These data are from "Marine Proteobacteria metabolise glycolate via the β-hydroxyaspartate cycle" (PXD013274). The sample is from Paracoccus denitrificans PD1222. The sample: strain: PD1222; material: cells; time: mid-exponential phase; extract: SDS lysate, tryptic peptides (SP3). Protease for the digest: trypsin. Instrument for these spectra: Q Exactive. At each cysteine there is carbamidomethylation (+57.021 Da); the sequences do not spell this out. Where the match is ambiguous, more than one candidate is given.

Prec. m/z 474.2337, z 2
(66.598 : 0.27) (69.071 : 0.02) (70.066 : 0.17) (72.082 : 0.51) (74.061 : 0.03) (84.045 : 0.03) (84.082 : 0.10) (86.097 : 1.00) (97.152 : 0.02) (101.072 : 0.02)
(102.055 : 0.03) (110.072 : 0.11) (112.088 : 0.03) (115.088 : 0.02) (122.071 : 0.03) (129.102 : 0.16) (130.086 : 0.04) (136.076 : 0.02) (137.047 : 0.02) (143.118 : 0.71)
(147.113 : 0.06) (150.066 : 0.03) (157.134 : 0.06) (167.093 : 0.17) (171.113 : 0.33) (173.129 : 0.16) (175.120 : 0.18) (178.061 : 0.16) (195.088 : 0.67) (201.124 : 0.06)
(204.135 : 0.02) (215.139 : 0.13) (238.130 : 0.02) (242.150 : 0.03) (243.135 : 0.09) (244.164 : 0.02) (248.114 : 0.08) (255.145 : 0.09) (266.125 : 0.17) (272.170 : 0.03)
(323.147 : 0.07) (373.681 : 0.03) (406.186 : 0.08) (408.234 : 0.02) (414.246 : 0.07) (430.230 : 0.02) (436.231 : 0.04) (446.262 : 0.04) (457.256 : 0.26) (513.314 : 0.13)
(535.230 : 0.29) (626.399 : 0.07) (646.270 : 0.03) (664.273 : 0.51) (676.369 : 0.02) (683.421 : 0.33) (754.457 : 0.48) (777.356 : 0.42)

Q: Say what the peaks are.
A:
mz,ion
175.120,y1+ +R
406.186,y3+ +CA
535.230,y4+ +E
664.273,y5+ +E
777.356,y6+ +I
171.113,b2+ +AV
143.118,a2+
215.139,int. IE-CO
243.135,int. IE
72.082,imm. V
84.045,imm. E-H2O
86.097,imm. L/I
102.055,imm. E
112.088,imm. R-NH3

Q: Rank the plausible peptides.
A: AVIEECAR
Assignment confidence: 99%

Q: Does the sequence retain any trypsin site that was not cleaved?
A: Missed cleavages: none.

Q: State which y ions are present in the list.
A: y1, y3, y4, y5 and y6.

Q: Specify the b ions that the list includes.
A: b2.